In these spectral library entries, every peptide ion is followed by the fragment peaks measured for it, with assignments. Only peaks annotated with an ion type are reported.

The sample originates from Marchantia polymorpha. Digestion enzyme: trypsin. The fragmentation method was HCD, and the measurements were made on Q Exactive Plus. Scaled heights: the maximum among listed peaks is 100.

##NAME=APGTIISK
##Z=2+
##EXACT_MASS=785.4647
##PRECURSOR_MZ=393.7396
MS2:
127.09:1.8% (internal-PG-CO)
129.10:8.9% (y1-H2O)
130.09:3.8% (y1-NH3)
141.10:22.1% (a2)
147.11:9.4% (y1)
155.08:5.0% (internal-PG)
169.10:9.3% (b2)
173.13:1.3% (internal-IS-CO)
197.13:1.2% (internal-TI-H2O)
201.12:1.5% (internal-IS)
215.14:1.3% (internal-TI)
216.13:3.9% (y2-H2O)
217.12:1.2% (y2-NH3)
234.14:15.6% (y2)
238.12:1.6% (internal-PGT-H2O)
254.15:6.5% (internal-GTI-H2O)
256.13:3.6% (internal-PGT)
272.16:4.8% (internal-GTI)
309.16:1.1% (b4-H2O)
347.23:8.6% (y3)
349.21:19.2% (y7-H2O²⁺)
358.22:100.0% (y7²⁺)
369.21:6.6% (internal-PGTI)
385.24:2.2% (internal-GTII)
440.25:1.2% (b5)
460.31:2.6% (y4)
482.30:2.9% (internal-PGTII)
561.36:6.0% (y5)
600.37:4.2% (y6-H2O)
618.38:42.1% (y6)
697.42:1.7% (y7-H2O)
715.43:12.1% (y7)
//
ID confidence: 99%

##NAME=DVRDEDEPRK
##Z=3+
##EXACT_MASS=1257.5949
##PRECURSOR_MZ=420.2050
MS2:
102.06:55.9% (Imm-E)
112.09:9.3% (Imm-R-NH3)
129.10:88.5% (y1-H2O)
130.09:23.8% (y1-NH3)
147.11:27.7% (y1)
187.11:53.3% (a2)
200.64:32.6% (y3²⁺)
215.10:8.7% (b2)
254.16:9.9% (internal-PR)
256.15:100.0% (y4-H2O²⁺)
265.16:12.9% (y4²⁺)
322.67:13.2% (y5²⁺)
371.20:12.0% (b3)
378.19:13.2% (y6-H2O²⁺)
381.86:27.3% (y9³⁺)
383.24:7.9% (y3-NH3)
400.27:99.7% (y3)
414.20:7.5% (parent-H2O³⁺)
486.23:20.6% (b4)
500.25:7.2% (internal-VRDE)
513.75:11.3% (y8-H2O²⁺)
516.20:13.9% (internal-RDED)
522.76:22.8% (y8²⁺)
529.31:12.2% (y4)
615.27:44.1% (b5)
644.34:15.1% (y5)
730.30:70.2% (b6)
859.35:9.6% (b7)
//
ID confidence: 99%

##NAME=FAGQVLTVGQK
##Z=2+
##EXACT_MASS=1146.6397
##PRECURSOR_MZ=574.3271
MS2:
101.07:4.9% (Imm-Q)
120.08:100.0% (Imm-F)
129.07:4.4% (internal-AG)
129.10:14.7% (y1-H2O)
147.11:7.2% (y1)
173.13:6.8% (internal-TV-CO)
186.09:14.4% (internal-GQ)
191.12:60.7% (a2)
201.12:8.8% (internal-TV)
219.11:47.3% (b2)
257.12:7.1% (internal-AGQ)
258.15:4.2% (y2-NH3)
276.13:7.1% (b3)
285.15:6.8% (internal-GQV)
332.19:20.2% (y3)
356.19:3.8% (internal-AGQV)
404.19:7.8% (b4)
427.76:3.3% (y8-H2O²⁺)
431.26:14.2% (y4)
532.31:23.1% (y5)
645.39:41.1% (y6)
744.46:32.3% (y7)
855.49:3.9% (y8-NH3)
872.52:6.7% (y8)
912.51:5.7% (y9-NH3)
929.54:44.6% (y9)
1000.58:12.5% (y10)
//
ID confidence: 99%

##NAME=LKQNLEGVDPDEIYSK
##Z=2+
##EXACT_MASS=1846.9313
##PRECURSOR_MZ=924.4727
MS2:
101.07:19.9% (Imm-Q)
129.10:96.8% (y1-H2O)
130.09:14.1% (y1-NH3)
136.08:20.6% (Imm-Y)
147.11:12.7% (y1)
234.14:27.3% (y2)
242.19:28.3% (b2)
370.24:24.6% (b3)
397.21:61.6% (y3)
484.29:13.1% (b4)
597.37:21.0% (b5)
639.33:21.3% (y5)
726.41:21.8% (b6)
851.41:100.0% (y7)
882.49:17.5% (b8)
915.46:16.1% (parent-H2O²⁺)
966.44:53.3% (y8)
997.53:39.8% (b9)
1065.50:16.1% (y9)
1122.52:47.4% (y10)
1251.56:35.3% (y11)
1364.65:23.4% (y12)
1478.69:20.3% (y13)
//
ID confidence: 99%

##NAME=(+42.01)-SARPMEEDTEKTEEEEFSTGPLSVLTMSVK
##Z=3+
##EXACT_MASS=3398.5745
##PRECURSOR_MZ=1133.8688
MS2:
129.10:38.5% (y1-H2O)
147.11:40.7% (y1)
268.16:33.1% (internal-GPL)
333.21:24.0% (y3)
357.18:41.8% (b3)
464.25:30.6% (y4)
565.29:30.1% (y5)
678.37:33.1% (y6)
709.32:29.9% (b12²⁺)
843.35:32.7% (b7)
864.47:41.0% (y8)
958.39:65.0% (b8)
967.39:42.4% (b16²⁺)
1040.94:35.5% (b17²⁺)
1059.43:42.9% (b9)
1074.62:30.8% (y10)
1128.19:32.3% (parent-NH3³⁺)
1131.63:68.5% (y11)
1188.46:100.0% (b10)
1319.70:79.1% (y13)
1418.15:36.1% (b25²⁺)
1466.77:44.6% (y14)
//
ID confidence: 99%